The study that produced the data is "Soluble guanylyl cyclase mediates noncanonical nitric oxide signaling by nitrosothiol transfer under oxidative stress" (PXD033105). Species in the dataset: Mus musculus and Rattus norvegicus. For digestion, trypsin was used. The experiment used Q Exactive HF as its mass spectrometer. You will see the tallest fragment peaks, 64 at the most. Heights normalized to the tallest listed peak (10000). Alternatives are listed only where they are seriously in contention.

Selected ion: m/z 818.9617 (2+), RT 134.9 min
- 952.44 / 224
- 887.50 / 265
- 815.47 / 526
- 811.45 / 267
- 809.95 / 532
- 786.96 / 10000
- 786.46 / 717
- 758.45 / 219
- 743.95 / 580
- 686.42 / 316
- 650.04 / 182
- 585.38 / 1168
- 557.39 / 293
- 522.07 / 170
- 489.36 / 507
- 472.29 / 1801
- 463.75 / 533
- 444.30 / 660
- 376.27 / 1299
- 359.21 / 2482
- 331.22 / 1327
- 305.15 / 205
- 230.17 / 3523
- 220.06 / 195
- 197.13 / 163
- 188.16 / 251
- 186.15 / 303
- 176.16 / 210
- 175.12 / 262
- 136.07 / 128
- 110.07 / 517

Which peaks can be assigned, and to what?
376.27 y1+ +K[+229.1629] | 489.36 y2+ +I | 359.21 b1+ +[+229.1629]-E | 472.29 b2+ +L | 585.38 b3+ +I | 686.42 b4+ +T | 815.47 b5+ +E | 758.45 y5-CH4SO+ | 887.50 y6-CH4SO+ | 331.22 a1+ | 444.30 a2+ | 557.39 a3+ | 786.96 prec-CH4SO++ | 809.95 prec-H2O++ | 230.17 cleaved tag

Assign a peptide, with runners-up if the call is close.
[+229.1629]-ELITEGM[+15.9949]EIK[+229.1629] (almost certain)

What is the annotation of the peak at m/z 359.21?
At m/z 359.21: b1+, corresponding to the first residue (E), charge 1+.

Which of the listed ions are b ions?
b1, b2, b3, b4 and b5.